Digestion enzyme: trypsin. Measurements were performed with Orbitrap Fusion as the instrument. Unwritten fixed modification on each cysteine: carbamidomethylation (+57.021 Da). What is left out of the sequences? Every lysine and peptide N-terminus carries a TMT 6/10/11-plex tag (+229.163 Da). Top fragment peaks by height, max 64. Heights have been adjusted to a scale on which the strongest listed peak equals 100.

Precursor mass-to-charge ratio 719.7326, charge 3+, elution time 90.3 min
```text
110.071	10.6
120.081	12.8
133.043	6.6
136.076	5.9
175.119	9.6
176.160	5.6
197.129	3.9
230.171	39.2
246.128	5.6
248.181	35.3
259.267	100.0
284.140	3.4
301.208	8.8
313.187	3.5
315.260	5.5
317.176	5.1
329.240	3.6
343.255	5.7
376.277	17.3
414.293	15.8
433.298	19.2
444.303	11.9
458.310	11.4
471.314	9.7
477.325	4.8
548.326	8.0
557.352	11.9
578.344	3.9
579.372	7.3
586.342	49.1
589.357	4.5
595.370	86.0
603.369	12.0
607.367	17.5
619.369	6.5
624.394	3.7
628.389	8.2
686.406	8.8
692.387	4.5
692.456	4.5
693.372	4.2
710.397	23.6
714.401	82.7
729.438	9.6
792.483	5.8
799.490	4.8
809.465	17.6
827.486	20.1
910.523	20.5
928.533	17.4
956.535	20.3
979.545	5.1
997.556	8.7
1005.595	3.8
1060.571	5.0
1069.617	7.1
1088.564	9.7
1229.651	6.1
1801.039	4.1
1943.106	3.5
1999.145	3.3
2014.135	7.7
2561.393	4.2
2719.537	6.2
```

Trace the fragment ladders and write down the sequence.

A precursor at m/z 719.7326 with charge 3+ means a neutral mass of 2156.176 Da.

Reading from the C-terminal end, the y series starts at water plus a proton (19.018):
y1 175.119: +156.101 = R
y ion 458.310: +283.191 = an open gap
y ion 595.370: +137.060 = H
y ion 710.397: +115.027 = D
y ion 809.465: +99.068 = V
y ion 956.535: +147.070 = F
y ion 1069.617: +113.082 = L/I
y ion 1229.651: +160.034 = C(+57.02)
The gap from the last y ion to the whole peptide (MH+) is 927.53, which corresponds to an open gap

b ions in order from the N-terminus, measured from a proton (1.007):
b1 301.208: +300.201 = A with the terminal +229.16
b2 414.293: +113.085 = L/I
b3 471.314: +57.021 = G
b4 586.342: +115.028 = D
b5 714.401: +128.059 = Q
b6 827.486: +113.085 = L/I
b7 928.533: +101.047 = T
b8 1088.564: +160.031 = C(+57.02)

These singly charged ions give only part of the sequence: ALGDQLTCLFVDH(283.191 Da)R. L = Leu or Ile.

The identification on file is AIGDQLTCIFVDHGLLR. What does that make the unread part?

GLL accounts for the 283.191 gap (calc. 283.190).
The whole peptide comes to 2156.161 Da, against 2156.176 measured.

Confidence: probable, 90%
Peak annotations: 175.12 = y1; 458.31 = y4; 595.37 = y5; 710.40 = y6; 809.47 = y7; 956.54 = y8; 1069.62 = y9; 1229.65 = y10; 301.21 = b1; 414.29 = b2; 471.31 = b3; 586.34 = b4; 714.40 = b5; 827.49 = b6; 928.53 = b7; 1088.56 = b8; 578.34 = y5-NH3; 692.39 = y6-H2O; 693.37 = y6-NH3; 910.52 = b7-H2O; 686.41 = a5; 799.49 = a6; 1060.57 = a8; 110.07 = imm(H); 120.08 = imm(F); 133.04 = imm(C(cam)); 230.17 = tag ion